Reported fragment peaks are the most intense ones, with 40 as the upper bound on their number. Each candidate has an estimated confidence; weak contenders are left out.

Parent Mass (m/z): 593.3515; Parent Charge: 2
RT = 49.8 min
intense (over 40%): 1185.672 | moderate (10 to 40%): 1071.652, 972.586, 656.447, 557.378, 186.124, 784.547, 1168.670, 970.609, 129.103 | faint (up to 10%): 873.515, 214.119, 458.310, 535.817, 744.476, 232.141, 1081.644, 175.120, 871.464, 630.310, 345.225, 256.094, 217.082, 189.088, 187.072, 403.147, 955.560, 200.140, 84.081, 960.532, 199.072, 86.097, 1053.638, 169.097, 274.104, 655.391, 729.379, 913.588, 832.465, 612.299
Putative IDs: {"NVVELRINTK": "very likely"}
Error: +0.6 ppm; Residues the ladder does not order: L5-K10
Fragment annotation: 744.476 y6, 873.515 y7, 972.586 y8, 1071.652 y9, 214.119 b2, 129.103 y1-H2O, 955.560 y8-NH3, 1053.638 y9-H2O, 186.124 a2, 84.081 imm(K-NH3), 86.097 imm(L/I)
Probable co-eluting peptide: DTGEKVVLIGR (2+), giving 175.120 y1, 217.082 b2, 232.141 y2, 274.104 b3, 345.225 y3, 403.147 b4, 458.310 y4, 557.378 y5, 630.310 b6, 656.447 y6, 729.379 b7, 784.547 y7, 913.588 y8, 970.609 y9

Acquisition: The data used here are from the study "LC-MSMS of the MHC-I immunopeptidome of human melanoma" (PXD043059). The sample was sourced from Homo sapiens. The sample: extract: MHC class I immunoprecipitated peptides. No enzymatic digestion preceded the measurement of these peptides. Which instrument? orbitrap.